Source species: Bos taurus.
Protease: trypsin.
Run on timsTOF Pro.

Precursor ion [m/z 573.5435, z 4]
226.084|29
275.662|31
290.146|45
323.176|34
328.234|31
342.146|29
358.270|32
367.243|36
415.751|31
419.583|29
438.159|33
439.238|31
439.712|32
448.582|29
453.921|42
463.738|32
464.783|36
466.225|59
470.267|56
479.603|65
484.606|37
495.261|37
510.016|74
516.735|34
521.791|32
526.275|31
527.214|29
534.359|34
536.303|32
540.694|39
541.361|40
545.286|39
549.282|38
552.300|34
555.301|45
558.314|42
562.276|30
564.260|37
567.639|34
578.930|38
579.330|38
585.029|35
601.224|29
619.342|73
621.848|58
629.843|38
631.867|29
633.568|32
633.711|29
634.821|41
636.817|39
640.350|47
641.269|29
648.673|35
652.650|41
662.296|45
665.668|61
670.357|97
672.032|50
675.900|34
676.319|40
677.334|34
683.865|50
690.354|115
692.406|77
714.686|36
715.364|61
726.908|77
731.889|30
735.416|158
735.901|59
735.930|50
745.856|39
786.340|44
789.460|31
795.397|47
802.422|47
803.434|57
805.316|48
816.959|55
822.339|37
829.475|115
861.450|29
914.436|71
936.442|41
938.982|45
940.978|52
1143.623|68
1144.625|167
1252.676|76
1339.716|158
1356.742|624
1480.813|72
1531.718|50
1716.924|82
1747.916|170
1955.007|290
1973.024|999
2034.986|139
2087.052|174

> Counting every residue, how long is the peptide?
A total of 19 residues.

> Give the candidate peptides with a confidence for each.
- GFNPQDYLNVTNVHLFKER (99%)

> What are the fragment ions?
521.79  y8^2+
579.33  y4
621.85  y10^2+
641.27  b6-H2O
670.36  y11-NH3^2+
692.41  y5
726.91  y12-NH3^2+
735.42  y12^2+
805.32  b7-NH3
816.96  y13^2+
822.34  b7
829.48  y6
1143.62  y9
1339.72  y11-NH3
1356.74  y11
1747.92  y14
1955.01  y16-H2O
1973.02  y16
2087.05  y17

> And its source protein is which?
Coagulation factor XIII A chain (F13A1, P12260), residues 39 to 57.

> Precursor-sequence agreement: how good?
The deviation from the calculated m/z of 573.5446 is -2.0 ppm.

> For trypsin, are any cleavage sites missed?
The number of missed sites is 1: after K17.

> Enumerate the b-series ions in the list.
b7.